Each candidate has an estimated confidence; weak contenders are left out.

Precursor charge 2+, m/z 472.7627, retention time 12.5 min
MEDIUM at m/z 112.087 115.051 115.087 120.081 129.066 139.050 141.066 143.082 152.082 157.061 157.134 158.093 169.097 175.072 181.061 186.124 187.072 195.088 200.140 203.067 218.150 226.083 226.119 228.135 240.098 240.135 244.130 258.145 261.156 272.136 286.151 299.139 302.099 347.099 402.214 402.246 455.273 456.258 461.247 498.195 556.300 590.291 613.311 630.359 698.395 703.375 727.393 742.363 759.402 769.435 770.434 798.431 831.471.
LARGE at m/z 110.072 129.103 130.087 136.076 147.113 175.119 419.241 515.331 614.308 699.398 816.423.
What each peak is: 175.119 y1 +R | 402.246 y3 +VQ | 515.331 y4 +L | 630.359 y5 +D | 759.402 y6 +E | 816.423 y7 +G | 186.124 b2 +KG | 158.093 y1-NH3 | 286.151 y2-NH3 | 169.097 b2-NH3 | 302.099 internal-GED | 112.087 Imm-R-NH3
Call: KGEDLVQR [near certain, 99%]
Calculated monoisotopic mass: 943.5087 Da; Mass error: +2.3 ppm; Intensity explained: 23%; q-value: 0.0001; From protein: Utrophin (Utrn, E9Q6R7); Protein positions: 2038-2045; Order not fixed by the main ion series: V6-Q7

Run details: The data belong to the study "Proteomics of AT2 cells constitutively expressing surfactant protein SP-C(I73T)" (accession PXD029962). The sample comes from Mus musculus. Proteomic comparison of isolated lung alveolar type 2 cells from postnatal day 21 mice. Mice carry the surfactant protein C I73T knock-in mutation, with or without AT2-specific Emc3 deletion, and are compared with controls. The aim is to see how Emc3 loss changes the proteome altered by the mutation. Conditions of this sample: strain: C57BL/6J; material: isolated lung alveolar type 2 cells; genotype: Sftpc I73T knock-in with Emc3 deletion in AT2 cells (I73T/CreERT;Emc3 flox/flox). enzyme=trypsin. Mass spectrometer: Q Exactive HF. Fragmentation method: HCD.